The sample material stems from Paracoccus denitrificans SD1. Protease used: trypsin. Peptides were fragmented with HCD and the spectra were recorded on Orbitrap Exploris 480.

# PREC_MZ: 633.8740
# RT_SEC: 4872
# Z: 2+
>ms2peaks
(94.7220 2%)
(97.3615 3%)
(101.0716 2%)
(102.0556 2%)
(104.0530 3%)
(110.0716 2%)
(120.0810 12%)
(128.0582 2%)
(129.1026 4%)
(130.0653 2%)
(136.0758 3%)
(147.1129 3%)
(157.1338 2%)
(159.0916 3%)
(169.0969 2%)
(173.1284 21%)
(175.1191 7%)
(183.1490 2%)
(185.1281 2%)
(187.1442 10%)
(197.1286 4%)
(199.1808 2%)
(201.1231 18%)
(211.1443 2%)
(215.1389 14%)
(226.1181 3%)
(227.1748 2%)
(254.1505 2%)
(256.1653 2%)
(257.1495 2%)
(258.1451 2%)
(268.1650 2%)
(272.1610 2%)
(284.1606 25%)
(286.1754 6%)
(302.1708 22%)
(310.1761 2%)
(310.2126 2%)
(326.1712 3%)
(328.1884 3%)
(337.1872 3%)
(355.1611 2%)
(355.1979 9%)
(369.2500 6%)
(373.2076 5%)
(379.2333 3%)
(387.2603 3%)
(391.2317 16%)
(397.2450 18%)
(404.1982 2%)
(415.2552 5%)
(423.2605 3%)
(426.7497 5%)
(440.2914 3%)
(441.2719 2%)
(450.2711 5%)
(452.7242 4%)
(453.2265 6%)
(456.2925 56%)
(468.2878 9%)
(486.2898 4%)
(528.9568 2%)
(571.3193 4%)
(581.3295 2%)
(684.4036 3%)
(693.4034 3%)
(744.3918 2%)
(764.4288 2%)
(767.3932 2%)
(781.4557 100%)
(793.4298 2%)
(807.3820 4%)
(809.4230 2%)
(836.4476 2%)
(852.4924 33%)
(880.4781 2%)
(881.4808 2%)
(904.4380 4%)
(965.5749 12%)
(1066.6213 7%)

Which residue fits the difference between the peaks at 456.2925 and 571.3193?
The gap amounts to 115.0268; the matching residue is aspartate (D) at residue mass 115.0269.

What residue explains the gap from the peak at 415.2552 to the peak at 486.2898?
The gap comes to 71.0346. The residue that fits is alanine (A), residue mass 71.0371.

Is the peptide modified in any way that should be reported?
No, nothing to report.

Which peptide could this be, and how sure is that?
SLTLAPLDPLAR
How sure: 99%
Other contenders: none

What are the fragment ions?
mz,ion
157.13,internal LA-28
169.10,internal AP
173.13,a2
175.12,y1
185.13,internal LA
187.14,internal LT-28
197.13,internal LT-18
201.12,b2
215.14,internal LT
268.17,internal TLA-18
284.16,b3-18
286.18,internal TLA
302.17,b3
326.17,internal PLD
387.26,a4
391.23,y7^2+
397.25,b4-18
415.26,b4
426.75,y8^2+
456.29,y4
486.29,b5
571.32,y5
684.40,y6
764.43,y7-17
781.46,y7
852.49,y8
965.57,y9
1066.62,y10
Another precursor seems to contribute: IPQELLDALPPAEAYEK/3 at m/z 633.00, with y1 147.11, b2 211.14, b5 581.33, y7 807.38, b8 880.48, y8 904.44